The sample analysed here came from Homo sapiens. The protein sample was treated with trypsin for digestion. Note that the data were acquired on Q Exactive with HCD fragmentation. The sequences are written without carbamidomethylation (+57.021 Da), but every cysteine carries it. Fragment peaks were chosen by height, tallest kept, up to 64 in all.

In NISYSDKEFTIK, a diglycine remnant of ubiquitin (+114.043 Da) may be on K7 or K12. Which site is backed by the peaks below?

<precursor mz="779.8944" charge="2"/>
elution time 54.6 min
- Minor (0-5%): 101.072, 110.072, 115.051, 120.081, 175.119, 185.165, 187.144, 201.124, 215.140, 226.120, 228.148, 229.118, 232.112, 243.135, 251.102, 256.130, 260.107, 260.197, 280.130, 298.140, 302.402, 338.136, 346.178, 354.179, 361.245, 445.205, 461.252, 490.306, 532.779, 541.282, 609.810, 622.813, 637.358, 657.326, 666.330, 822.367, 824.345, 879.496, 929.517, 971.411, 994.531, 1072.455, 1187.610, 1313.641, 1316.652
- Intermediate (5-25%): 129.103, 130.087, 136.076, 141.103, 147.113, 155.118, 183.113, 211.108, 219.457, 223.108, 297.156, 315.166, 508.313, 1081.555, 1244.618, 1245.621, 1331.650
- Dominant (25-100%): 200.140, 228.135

It is K7, and not K12, that fits y1 at 147.113, y2 at 260.197 and y4 at 508.313. The modification is located at K7, i.e. NISYSDK(+114.04)EFTIK.

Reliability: almost certain, 99%
Ion assignments: 120.081 = immonium F, 129.103 = y1-H2O, 130.087 = y1-NH3, 136.076 = immonium Y, 147.113 = y1, 183.113 = int. IS-H2O, 187.144 = int. TI-CO, 200.140 = a2, 201.124 = int. IS, 211.108 = b2-NH3, 215.140 = int. TI, 223.108 = int. SY-CO, 228.135 = b2, 251.102 = int. SY, 260.197 = y2, 297.156 = b3-H2O, 298.140 = b3-NH3, 315.166 = b3, 338.136 = int. SYS, 361.245 = y3, 445.205 = int. SDK(+114.04), 490.306 = y4-H2O, 508.313 = y4, 541.282 = y8 2+, 622.813 = y9 2+, 637.358 = y5, 657.326 = y10-H2O 2+, 666.330 = y10 2+, 879.496 = y6, 994.531 = y7, 1081.555 = y8, 1244.618 = y9, 1245.621 = y9 M+1, 1313.641 = y10-H2O, 1331.650 = y10